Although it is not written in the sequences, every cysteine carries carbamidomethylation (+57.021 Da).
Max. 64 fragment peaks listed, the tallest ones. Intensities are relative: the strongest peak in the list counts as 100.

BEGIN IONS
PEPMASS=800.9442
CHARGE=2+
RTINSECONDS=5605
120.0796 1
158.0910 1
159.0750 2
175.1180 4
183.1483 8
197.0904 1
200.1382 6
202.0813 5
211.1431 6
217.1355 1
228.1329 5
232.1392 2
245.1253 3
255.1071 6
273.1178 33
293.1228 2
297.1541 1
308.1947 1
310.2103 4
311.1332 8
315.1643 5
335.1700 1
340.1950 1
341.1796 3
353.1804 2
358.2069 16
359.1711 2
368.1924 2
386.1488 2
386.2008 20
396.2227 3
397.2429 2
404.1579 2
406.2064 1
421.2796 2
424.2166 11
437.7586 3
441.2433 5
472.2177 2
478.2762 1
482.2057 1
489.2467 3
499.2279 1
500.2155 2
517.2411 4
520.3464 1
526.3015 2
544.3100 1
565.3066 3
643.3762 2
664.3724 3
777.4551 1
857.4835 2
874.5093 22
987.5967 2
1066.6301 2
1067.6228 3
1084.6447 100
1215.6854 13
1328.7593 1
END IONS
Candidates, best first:
* ASNLMPIPIVSFVGR 99%
Elemental formula: C73H121N19O19S | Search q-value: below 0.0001 | From protein: Molybdopterin-guanine dinucleotide biosynthesis protein B (mobB, A0A0K2GHH0) | Protein positions: 2-16 | Measured neutral mass: 1599.874 Da | Residues whose order the peaks leave open: A1-S2, F12-V13
Labelled peaks: Imm-F (120.08), y1-NH3 (158.09), b2 (159.08), y1 (175.12), int PI-CO (183.15), int NL-CO (200.14), int SN (202.08), int PI (211.14), int NL (228.13), y2 (232.14), a3 (245.13), b3-H2O (255.11), b3 (273.12), int SNL-H2O (297.15), int PIP (308.19), int PIV (310.21), int SNL (315.16), a4 (358.21), int NLM (359.17), b4-H2O (368.19), b4 (386.20), int PIVS (397.24), int PIPI (421.28), y8^2 (437.76), y4 (478.28), a5 (489.25), b5-H2O (499.23), b5-NH3 (500.22), b5 (517.24), int PIPIV (520.35), int PIVSF (544.31), y5 (565.31), int PIVSFV (643.38), y6 (664.37), y7 (777.46), y8-NH3 (857.48), y8 (874.51), y9 (987.60), y10-H2O (1066.63), y10-NH3 (1067.62), y10 (1084.64), y11 (1215.69), y12 (1328.76)

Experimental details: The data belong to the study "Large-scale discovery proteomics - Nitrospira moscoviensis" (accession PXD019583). The sample analysed here came from Nitrospira moscoviensis. Proteins were cut into peptides with trypsin. The instrument used was Q Exactive.